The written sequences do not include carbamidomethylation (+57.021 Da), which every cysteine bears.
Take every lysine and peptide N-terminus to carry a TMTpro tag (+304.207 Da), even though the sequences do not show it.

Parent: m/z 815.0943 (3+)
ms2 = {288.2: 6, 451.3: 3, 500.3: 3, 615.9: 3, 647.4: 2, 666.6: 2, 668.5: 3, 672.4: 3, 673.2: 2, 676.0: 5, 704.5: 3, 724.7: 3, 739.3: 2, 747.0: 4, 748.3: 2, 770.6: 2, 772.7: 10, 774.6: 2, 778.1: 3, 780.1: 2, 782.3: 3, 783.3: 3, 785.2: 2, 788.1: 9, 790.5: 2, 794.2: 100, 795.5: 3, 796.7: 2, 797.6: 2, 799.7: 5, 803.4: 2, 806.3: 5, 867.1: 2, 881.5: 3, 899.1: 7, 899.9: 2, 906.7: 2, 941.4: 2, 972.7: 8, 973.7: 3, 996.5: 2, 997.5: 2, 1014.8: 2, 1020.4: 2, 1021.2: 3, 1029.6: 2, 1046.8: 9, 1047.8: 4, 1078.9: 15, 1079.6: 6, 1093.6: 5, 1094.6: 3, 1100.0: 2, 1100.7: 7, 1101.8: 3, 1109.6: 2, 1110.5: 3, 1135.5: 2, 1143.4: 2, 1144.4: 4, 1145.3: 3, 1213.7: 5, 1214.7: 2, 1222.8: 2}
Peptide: VVGPISGADLHGM[Oxidation]LEM[Oxidation]PDLR
ID confidence: 99%
Lower-ranked matches: none in contention
PTMs: oxidation on M13 and oxidation on M16
Chemical formula: C99[13C]7H176N26[15N]2O33S2
Calculated mass: 2442.2572 Da
Explained intensity: 57%
Cleavages seen: 10 of 19
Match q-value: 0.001
Organism: Homo sapiens
Order not shown by the fragments: V1-I5, G7-D9, L14-E15, P17-D18, L19-R20
Annotation: 288.2 y2; 500.3 y4; 615.9 y10^2+; 647.4 y5; 672.4 y11^2+; 676.0 b11^2+; 704.5 b12^2+; 770.6 b5; 778.1 b13^2+; 794.2 y14^2+; 899.1 b15^2+; 972.7 b16^2+; 1078.9 b18^2+; 1093.6 y9; 1094.6 y9 isotope; 1100.7 b9; 1101.8 b9 isotope; 1213.7 b10; 1214.7 b10 isotope

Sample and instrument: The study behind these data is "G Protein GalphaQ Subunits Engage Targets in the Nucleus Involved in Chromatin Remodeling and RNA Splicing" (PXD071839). Organism of origin: Homo sapiens. Sample details: strain: HEK293A; material: cells; extract: streptavidin pulldown of biotinylated proteins; multiplexed conditions: Galphaq(Q209L)-TurboID, Galphaq(wild type)-TurboID, TurboID-CaaX control. Peptides were produced with trypsin as the protease. Fragmentation by CID; spectra measured on Orbitrap Fusion. Fragment masses are of low resolution, good to about 0.5 m/z.